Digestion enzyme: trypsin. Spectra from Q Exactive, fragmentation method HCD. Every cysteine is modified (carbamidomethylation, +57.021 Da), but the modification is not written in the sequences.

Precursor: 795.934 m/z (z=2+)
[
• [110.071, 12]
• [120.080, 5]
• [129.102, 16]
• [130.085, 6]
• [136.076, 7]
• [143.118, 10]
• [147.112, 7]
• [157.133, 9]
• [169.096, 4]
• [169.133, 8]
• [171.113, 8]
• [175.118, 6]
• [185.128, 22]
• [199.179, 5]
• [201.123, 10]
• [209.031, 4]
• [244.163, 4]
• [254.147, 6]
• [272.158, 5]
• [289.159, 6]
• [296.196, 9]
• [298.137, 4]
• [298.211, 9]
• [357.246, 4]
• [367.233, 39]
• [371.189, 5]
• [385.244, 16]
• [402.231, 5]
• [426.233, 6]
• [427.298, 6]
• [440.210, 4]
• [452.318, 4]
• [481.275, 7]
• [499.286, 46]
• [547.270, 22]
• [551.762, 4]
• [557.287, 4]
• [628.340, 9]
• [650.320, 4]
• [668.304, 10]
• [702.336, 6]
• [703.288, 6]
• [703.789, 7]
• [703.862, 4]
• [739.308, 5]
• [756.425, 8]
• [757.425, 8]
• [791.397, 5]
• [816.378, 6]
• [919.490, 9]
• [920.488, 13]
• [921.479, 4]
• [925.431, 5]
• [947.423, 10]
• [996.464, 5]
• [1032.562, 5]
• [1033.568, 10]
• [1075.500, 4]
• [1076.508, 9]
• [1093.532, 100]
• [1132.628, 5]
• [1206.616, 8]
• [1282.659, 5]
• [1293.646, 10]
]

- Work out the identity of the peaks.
  y1 +K: 147.112
y5: 668.304
y9: 1093.532
y9(2+): 547.270
y10 +I: 1206.616
y11 +S: 1293.646
b2 +LA: 185.128
b3 +L: 298.211
b4 +S: 385.244
y1-18: 129.102
y1-17: 130.085
y9-17: 1076.508
b4-18: 367.233
a2: 157.133
a4: 357.246
int. PA: 169.096
int. LS: 201.123
int. ALS-18: 254.147
int. ALS: 272.158
int. PAE: 298.137
int. PAEK: 426.233
imm F: 120.080

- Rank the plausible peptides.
  LALSIPAEKFENMK, probability 0.99

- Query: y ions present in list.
  y1, y5, y9, y10 and y11.